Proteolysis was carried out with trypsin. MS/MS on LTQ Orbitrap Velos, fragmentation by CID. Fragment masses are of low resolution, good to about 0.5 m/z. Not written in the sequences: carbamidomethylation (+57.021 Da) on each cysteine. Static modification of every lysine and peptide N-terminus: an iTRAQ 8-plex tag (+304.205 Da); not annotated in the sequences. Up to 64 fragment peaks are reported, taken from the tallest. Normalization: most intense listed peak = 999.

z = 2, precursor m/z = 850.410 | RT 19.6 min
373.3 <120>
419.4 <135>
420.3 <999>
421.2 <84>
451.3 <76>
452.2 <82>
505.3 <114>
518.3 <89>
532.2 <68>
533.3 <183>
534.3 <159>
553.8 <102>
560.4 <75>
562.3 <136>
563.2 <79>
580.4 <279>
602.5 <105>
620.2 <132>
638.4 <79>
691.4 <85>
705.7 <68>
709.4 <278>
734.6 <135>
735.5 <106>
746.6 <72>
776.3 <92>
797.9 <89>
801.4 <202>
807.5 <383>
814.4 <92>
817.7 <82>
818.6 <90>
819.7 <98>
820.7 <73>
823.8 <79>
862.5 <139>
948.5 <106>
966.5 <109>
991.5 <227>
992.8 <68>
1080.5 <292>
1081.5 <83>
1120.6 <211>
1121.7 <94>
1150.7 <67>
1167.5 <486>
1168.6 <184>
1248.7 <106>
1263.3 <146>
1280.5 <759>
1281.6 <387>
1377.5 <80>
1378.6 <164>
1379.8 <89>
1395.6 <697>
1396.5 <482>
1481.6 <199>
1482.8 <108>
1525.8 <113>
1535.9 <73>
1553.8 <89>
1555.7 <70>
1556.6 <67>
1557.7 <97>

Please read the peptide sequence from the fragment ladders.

The precursor ion at m/z 850.410 carries charge 2+, so its neutral mass is 1698.805 Da.

Take water plus a proton (19.018) as the start and read the y series from the C-terminus:
y ion 452.2: +433.2 = an unresolved gap
y ion 580.4: +128.2 = Q
y ion 709.4: +129.0 = E
y ion 966.5: +257.1 = tentatively A + W, or C(+57.02) + P, or E + Q, or R + T, order unknown
y ion 1080.5: +114.0 = N
y ion 1167.5: +87.0 = S
y ion 1280.5: +113.0 = L/I
Mass difference, last y ion to MH+: 419.3 = D with the terminal +304.21

In the b series, reading runs from the N-terminus and begins at a proton (1.007):
b1 420.3: +419.3 = D with the terminal +304.21
b2 533.3: +113.0 = L/I
b3 620.2: +86.9 = S
b4 734.6: +114.4 = N
b5 862.5: +127.9 = Q
b6 991.5: +129.0 = E
b7 1120.6: +129.1 = E
b8 1248.7: +128.1 = Q
b10 1525.8: +277.1 = tentatively N + Y, order unknown
Subtract the last b ion from the whole peptide (MH+, less water): 156.0 = R

Together the steps give DLSNQEEQ[gap 277.1]R, with each open stretch written as its mass. Read L as L or I.

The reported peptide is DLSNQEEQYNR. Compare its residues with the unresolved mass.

277.1: YN, 277.106 by calculation
Its calculated mass is 1698.812 Da, and the precursor gives 1698.805.

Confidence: 99%
Fragment ions:
b1	420.3
b1 iso1	421.2
y3	452.2
a2	505.3
b2	533.3
y4-H2O	562.3
y4	580.4
b3-H2O	602.5
b3	620.2
y5-H2O	691.4
y5	709.4
b4	734.6
b5	862.5
y7-H2O	948.5
y7	966.5
b6	991.5
y8	1080.5
y8 iso1	1081.5
b7	1120.6
b7 iso1	1121.7
y9	1167.5
y9 iso1	1168.6
b8	1248.7
y10	1280.5
y10 iso1	1281.6
b10	1525.8